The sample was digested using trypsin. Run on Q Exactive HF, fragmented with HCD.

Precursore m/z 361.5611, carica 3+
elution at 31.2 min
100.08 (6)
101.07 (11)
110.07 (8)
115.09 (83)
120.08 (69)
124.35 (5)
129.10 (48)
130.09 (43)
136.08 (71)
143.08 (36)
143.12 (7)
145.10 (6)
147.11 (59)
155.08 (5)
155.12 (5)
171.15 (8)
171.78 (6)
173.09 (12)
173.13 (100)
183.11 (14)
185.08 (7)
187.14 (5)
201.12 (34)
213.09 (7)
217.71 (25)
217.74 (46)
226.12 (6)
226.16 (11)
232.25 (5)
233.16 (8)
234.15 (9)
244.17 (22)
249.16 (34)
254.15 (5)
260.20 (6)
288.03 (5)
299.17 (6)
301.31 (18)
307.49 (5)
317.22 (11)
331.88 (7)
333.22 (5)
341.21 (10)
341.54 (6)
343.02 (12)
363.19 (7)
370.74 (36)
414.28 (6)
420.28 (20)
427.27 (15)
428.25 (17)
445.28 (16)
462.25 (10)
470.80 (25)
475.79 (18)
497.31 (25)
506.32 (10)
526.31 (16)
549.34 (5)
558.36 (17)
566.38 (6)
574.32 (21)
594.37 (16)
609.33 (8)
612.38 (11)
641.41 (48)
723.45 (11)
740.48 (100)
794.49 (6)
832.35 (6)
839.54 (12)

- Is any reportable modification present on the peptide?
  Negative.

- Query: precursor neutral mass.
  In daltons, 1081.661, from (m/z − 1.00728) × 3.

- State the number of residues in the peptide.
  A total of 11 residues.

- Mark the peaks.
  115.09  a2
129.10  y1-H2O
130.09  y1-NH3
143.08  b2
147.11  y1
226.12  b3-H2O
260.20  y2
370.74  y7++
420.28  y8++
470.80  y9++
497.31  y10-H2O++
506.32  y10++
641.41  y6
723.45  y7-NH3
740.48  y7
839.54  y8

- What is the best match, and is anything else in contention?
  AATVVARGPLK (prob. 99%)